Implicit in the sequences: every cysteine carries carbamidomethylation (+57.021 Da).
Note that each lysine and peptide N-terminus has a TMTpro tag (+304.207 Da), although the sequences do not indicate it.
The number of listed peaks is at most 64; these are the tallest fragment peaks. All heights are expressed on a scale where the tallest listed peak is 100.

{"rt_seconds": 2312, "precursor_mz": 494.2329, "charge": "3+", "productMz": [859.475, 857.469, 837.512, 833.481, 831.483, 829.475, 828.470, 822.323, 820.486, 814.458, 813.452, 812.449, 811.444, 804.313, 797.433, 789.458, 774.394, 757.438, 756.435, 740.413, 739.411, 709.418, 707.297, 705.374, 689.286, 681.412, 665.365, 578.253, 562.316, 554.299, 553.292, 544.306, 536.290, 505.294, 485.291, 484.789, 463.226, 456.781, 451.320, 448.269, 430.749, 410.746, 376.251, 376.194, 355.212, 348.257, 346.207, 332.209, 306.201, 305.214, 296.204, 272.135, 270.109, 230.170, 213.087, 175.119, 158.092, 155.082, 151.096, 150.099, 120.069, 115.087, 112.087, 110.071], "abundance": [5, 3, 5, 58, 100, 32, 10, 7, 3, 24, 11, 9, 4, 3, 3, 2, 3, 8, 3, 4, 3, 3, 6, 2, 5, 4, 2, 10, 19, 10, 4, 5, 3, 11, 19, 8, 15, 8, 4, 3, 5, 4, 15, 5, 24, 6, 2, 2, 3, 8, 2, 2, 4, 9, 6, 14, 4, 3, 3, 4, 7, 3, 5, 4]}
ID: AEGPDEDSSNR (prob. 0.99)
Modified residues: only the fixed ones
Formula: C52[13C]7H94N16[15N]2O26
Calculated monoisotopic mass: 1479.6762 Da
Precursor mass error: +0.4 ppm
Matched intensity: 25%
From protein: Protein disulfide-isomerase A4 (PDIA4, P13667)
Protein positions: 24-34
Organism: Homo sapiens
Peaks accounted for: y1 (175.119) | y3 (376.194) | y4 (463.226) | y5 (578.253) | y6 (707.297) | y7 (822.323) | b1 (376.251) | b2 (505.294) | b3 (562.316) | b5 (774.394) | y1-NH3 (158.092) | y2-NH3 (272.135) | y6-H2O (689.286) | y7-H2O (804.313) | b3-H2O (544.306) | a1 (348.257) | int GPD (270.109) | imm(R-NH3) (112.087) | whole tag (305.214)

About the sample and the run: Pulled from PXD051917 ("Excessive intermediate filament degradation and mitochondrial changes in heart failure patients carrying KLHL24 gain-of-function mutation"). This one is from Homo sapiens. Proteins were cut into peptides with trypsin. Spectra were acquired by HCD fragmentation; the instrument was Orbitrap Exploris 480.